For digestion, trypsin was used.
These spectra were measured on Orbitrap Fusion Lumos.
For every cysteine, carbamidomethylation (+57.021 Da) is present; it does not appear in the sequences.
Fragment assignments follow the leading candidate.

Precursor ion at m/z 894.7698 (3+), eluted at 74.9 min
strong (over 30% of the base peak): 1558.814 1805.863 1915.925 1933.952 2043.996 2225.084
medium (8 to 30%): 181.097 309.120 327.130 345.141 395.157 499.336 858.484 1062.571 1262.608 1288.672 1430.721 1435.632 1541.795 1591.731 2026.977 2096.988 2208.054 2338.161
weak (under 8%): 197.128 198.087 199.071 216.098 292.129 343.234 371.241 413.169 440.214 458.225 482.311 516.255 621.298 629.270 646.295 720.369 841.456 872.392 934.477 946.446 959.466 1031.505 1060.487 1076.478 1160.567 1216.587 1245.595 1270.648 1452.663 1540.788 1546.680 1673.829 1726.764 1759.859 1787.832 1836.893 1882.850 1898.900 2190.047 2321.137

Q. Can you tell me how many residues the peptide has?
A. 22 residues long.

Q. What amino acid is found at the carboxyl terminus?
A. Lysine, written K.

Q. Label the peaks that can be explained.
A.
1933.95	y16
1558.81	y13
2225.08	y18
2044.00	y17-H2O
327.13	b3-H2O
1288.67	y11
499.34	y4
2338.16	y19
1062.57	y9
345.14	b3
2208.05	y18-NH3
1541.80	y13-NH3
858.48	y7
1031.51	y17^2
1836.89	y15
216.10	SQ internal
440.21	b4-H2O
646.30	PYDNR internal
1540.79	y13-H2O
1673.83	y14
343.23	y3
458.23	b4
482.31	y4-NH3
1270.65	y11-H2O
841.46	y7-NH3
2321.14	y19-NH3
199.07	b2-H2O
197.13	PV internal
292.13	YQ internal
198.09	SQ-H2O internal
516.26	PFDR internal

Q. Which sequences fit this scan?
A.
1) ESQLYQPYDNRPEGFPFDRPVK [99%]

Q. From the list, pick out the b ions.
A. b3 and b4.

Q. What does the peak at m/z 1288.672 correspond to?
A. mz=1288.672; ion=y11; description=the last 11 residues (PEGFPFDRPVK), charge 1+

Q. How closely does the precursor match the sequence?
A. From the calculated m/z, 894.7697, an error of +0.1 ppm follows.